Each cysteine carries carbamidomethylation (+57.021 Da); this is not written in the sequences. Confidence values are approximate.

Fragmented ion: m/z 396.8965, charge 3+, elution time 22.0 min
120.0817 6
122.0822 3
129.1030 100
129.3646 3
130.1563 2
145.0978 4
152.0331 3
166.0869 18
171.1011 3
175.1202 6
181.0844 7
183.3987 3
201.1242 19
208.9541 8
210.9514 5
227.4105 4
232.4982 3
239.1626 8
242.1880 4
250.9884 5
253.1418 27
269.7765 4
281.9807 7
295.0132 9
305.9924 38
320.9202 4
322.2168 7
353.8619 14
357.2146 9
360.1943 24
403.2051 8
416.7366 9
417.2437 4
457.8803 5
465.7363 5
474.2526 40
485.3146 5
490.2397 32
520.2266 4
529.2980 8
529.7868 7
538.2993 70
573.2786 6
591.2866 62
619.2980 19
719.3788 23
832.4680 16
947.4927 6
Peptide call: IKDLKTSNNR
Confidence: almost certain
Formula: C49H89N17O17 | Calculated mass: 1187.6622 Da | Protein: MAP kinase-activated protein kinase 3 (MAPKAPK3, Q16644) | Position in protein: 351-360 | Organism: Homo sapiens | Measured neutral mass: 1187.668 Da
Annotated peaks: 175.12 -> y1+, 242.19 -> b2+, 357.21 -> b3+, 360.19 -> y6++, 403.21 -> y3+, 416.74 -> y7++, 465.74 -> y8-NH3++, 474.25 -> y8++, 490.24 -> y4+, 529.30 -> y9-H2O++, 529.79 -> y9-NH3++, 538.30 -> y9++, 573.28 -> y5-H2O+, 591.29 -> y5+, 719.38 -> y6+, 832.47 -> y7+, 947.49 -> y8+

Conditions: The analysed material came from Homo sapiens. Proteins were proteolysed with trypsin. Note that fragmentation was by HCD.